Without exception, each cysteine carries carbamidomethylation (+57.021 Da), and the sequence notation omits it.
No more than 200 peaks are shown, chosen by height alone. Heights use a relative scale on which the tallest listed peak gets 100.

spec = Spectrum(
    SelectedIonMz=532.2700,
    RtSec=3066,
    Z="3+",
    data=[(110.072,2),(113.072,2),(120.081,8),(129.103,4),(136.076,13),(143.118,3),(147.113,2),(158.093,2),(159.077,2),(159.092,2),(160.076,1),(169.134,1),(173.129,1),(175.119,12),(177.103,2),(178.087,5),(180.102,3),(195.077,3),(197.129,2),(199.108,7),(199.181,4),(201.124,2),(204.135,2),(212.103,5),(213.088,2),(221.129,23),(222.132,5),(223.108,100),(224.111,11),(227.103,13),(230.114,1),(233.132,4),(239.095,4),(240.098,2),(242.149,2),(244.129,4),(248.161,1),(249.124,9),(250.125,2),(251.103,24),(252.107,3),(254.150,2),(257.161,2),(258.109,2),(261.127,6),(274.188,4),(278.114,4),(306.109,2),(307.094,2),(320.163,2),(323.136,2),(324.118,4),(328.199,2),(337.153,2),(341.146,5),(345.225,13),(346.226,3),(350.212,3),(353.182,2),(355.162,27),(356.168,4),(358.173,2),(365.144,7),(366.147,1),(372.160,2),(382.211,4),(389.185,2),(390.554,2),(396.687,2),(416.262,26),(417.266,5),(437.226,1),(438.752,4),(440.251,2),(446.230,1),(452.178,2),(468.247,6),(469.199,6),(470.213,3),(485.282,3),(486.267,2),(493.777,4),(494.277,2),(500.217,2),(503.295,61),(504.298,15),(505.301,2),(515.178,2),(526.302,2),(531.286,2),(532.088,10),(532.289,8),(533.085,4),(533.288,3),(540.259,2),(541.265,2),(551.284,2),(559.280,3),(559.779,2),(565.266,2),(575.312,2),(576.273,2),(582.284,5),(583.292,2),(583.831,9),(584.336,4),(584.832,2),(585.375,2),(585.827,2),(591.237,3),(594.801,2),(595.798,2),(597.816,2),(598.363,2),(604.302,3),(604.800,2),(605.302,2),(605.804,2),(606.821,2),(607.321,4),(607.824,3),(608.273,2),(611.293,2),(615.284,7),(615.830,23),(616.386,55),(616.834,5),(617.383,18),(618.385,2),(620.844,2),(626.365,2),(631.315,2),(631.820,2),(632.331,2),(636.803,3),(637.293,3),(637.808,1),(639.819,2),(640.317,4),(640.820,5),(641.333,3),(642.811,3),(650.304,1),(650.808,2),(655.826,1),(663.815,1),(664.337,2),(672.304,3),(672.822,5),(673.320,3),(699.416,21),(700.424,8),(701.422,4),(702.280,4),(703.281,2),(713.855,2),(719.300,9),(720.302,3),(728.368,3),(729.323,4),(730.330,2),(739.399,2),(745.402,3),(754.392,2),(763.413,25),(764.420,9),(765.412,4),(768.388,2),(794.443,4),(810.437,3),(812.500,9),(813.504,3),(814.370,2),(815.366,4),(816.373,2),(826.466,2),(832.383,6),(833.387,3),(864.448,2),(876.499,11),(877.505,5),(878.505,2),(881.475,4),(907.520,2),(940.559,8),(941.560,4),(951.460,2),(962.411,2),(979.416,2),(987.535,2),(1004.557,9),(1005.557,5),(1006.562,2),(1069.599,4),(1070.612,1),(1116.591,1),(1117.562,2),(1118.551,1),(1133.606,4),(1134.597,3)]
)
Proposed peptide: SYNPEQIM[Oxidation]LSAAVR
Est. probability: 99%
Modified residues: oxidation on M8 | Monoisotopic mass: 1593.7821 Da | Mass error: +3.8 ppm | Matched intensity: 63% | Taxon: Homo sapiens
Fragment matches: 136.08 -> Y immonium, 158.09 -> y1-NH3, 159.08 -> int. SA, 173.13 -> int. LS-CO, 175.12 -> y1, 199.11 -> int. PE-CO, 201.12 -> int. LS, 212.10 -> int. NP, 223.11 -> a2, 224.11 -> a2 isotope, 227.10 -> int. PE, 230.11 -> int. SAA, 233.13 -> int. IM[Oxidation]-CO, 240.10 -> int. EQ-H2O, 242.15 -> int. QI, 251.10 -> b2, 252.11 -> b2 isotope, 257.16 -> y2-NH3, 258.11 -> int. EQ, 261.13 -> int. IM[Oxidation], 274.19 -> y2, 278.11 -> int. YN, 323.14 -> int. NPE-H2O, 328.20 -> y3-NH3, 337.15 -> a3, 341.15 -> int. NPE, 345.23 -> y3, 346.23 -> y3 isotope, 350.21 -> y7-CH4SO++, 355.16 -> int. PEQ, 356.17 -> int. PEQ isotope, 365.14 -> b3, 366.15 -> b3 isotope, 382.21 -> y7++, 389.19 -> int. QIM[Oxidation], 416.26 -> y4, 417.27 -> y4 isotope, 438.75 -> y8++, 468.25 -> int. PEQI, 485.28 -> y5-H2O, 486.27 -> y5-NH3, 493.78 -> y9-H2O++, 494.28 -> y9-H2O++ isotope, 503.30 -> y5, 504.30 -> y5 isotope, 505.30 -> y5 2nd isotope, 583.83 -> y11-CH4SO++, 584.34 -> y11-CH4SO++ isotope, 591.24 -> b5, 598.36 -> y6-H2O, 606.82 -> y11-H2O++, 607.32 -> y11-NH3++, 607.82 -> y11-NH3++ isotope, 615.28 -> int. PEQIM[Oxidation], 615.83 -> y11++, 664.34 -> y12-NH3++, 699.42 -> y7-CH4SO, 700.42 -> y7-CH4SO isotope, 701.42 -> y7-CH4SO 2nd isotope, 702.28 -> b6-NH3, 703.28 -> b6-NH3 isotope, 719.30 -> b6, 720.30 -> b6 isotope, 728.37 -> int. PEQIM[Oxidation]L, 745.40 -> y7-H2O, 763.41 -> y7, 764.42 -> y7 isotope, 812.50 -> y8-CH4SO, 813.50 -> y8-CH4SO isotope, 814.37 -> b7-H2O, 815.37 -> b7-NH3, 816.37 -> b7-NH3 isotope, 832.38 -> b7, 833.39 -> b7 isotope, 876.50 -> y8, 877.51 -> y8 isotope, 878.51 -> y8 2nd isotope, 940.56 -> y9-CH4SO, 941.56 -> y9-CH4SO isotope, 979.42 -> b8, 987.54 -> y9-NH3, 1004.56 -> y9, 1005.56 -> y9 isotope, 1006.56 -> y9 2nd isotope, 1069.60 -> y10-CH4SO, 1133.61 -> y10

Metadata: Derived from Homo sapiens. Cleaved with trypsin. Tandem mass spectra were obtained by HCD.